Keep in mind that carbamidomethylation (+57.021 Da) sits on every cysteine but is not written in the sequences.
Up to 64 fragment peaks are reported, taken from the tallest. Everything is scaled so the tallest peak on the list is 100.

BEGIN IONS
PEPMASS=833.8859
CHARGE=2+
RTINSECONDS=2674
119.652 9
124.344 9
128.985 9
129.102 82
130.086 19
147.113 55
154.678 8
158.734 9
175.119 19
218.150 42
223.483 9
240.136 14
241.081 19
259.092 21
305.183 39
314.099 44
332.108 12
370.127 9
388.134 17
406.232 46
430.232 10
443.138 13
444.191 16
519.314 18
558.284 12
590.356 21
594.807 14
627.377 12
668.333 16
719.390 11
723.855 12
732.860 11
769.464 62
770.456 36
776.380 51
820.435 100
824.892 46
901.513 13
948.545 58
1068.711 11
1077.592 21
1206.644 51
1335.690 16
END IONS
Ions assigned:
- 147.113: y1+
- 218.150: y2+
- 305.183: y3+
- 406.232: y4+
- 519.314: y5+
- 590.356: y6+
- 719.390: y7+
- 820.435: y8+
- 948.545: y9+
- 1077.592: y10+
- 1206.644: y11+
- 1335.690: y12+
- 668.333: y12++
- 732.860: y13++
- 776.380: y14++
- 332.108: b3+
- 129.102: y1-H2O+
- 130.086: y1-NH3+
- 594.807: y11-H2O++
- 723.855: y13-H2O++
- 314.099: b3-H2O+
- 443.138: b4-H2O+
- 824.892: precursor-H2O++
- 241.081: int. Q[Deamidated]E-H2O
- 259.092: int. Q[Deamidated]E
- 370.127: int. Q[Deamidated]EE-H2O
- 388.134: int. Q[Deamidated]EE
- 430.232: int. KTEA
Best candidate: DSQ[Deamidated]EEEKTEALTSAK (0.99)
Modifications: deamidation on Q3
Elemental formula: C67H111N17O32
Calculated monoisotopic mass: 1665.7581 Da
Precursor mass error: -0.5 ppm
Bond coverage: 14 of 14
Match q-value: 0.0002
Measured neutral mass: 1665.757 Da

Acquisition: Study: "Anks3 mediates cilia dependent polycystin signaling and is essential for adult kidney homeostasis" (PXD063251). The material is from Mus musculus. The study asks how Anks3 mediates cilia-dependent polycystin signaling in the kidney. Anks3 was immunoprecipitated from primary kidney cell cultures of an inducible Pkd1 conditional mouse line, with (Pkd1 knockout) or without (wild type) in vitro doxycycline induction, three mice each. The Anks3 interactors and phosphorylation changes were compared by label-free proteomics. Recorded for this sample: strain: Pkd1 flox/flox; Pax8rtTA; TetOCre; material: primary kidney cell culture; extract: anti-Anks3 immunoprecipitate, 75 kDa gel band. Protease: trypsin. Tandem mass spectra were obtained on Q Exactive Plus.